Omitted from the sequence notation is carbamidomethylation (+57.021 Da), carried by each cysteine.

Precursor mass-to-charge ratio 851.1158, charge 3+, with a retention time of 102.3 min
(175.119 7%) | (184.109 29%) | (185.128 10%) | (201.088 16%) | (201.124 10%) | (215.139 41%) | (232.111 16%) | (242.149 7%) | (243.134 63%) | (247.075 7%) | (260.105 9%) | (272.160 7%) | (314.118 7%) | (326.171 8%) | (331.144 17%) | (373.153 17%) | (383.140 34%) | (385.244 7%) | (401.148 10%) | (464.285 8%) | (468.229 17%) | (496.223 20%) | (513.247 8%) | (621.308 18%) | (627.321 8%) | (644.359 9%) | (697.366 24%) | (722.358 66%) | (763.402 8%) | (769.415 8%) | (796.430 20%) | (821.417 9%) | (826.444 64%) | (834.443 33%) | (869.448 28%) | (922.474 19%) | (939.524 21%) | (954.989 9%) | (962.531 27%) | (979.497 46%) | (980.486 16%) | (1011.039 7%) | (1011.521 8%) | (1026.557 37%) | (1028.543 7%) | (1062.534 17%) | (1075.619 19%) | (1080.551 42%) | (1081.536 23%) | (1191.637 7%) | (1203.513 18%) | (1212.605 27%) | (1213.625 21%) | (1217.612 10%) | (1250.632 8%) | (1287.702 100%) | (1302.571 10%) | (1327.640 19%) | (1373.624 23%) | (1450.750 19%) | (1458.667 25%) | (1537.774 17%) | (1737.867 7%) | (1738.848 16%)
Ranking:
1. QMASILAVAESYPDLKANQNFLK | 99%
Mods: none
Formula: C114H183N29O35S
Calculated mass: 2550.3152 Da
Matched intensity: 35%
Taxon: Streptococcus mutans
Observed mass: 2550.326 Da
Stretches of unproven order: Q1-M2, S4-I5, L6-V8, A9-E10, P13-D14, N18-K23
Assignments: 232.111 a2, 242.149 internal AVA, 260.105 b2, 272.160 internal ASI, 314.118 b3-NH3, 326.171 internal PDL, 331.144 b3, 385.244 internal ASIL, 401.148 b4-NH3, 513.247 b5-H2O, 627.321 b6-NH3, 644.359 y11++, 697.366 b7-H2O, 763.402 y6, 769.415 y13++, 796.430 b8-H2O, 834.443 y7, 869.448 y15++, 962.531 y8, 1011.039 y18++, 1075.619 y9, 1287.702 y11, 1450.750 y12, 1458.667 b14-H2O, 1537.774 y13, 1737.867 y15
Apparently also in the isolation window: GEWFLFDHNGVAVTGTVTFNGQR (3+, m/z 851.41): 175.119 y1, 621.308 y5, 722.358 y6, 821.417 y7, 922.474 y8, 1203.513 b10, 1373.624 b12

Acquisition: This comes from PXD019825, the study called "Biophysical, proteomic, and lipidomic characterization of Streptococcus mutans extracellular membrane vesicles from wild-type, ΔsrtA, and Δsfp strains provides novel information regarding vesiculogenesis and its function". The sample is from Streptococcus mutans serotype C. Digest: trypsin. Instrument | Q Exactive HF.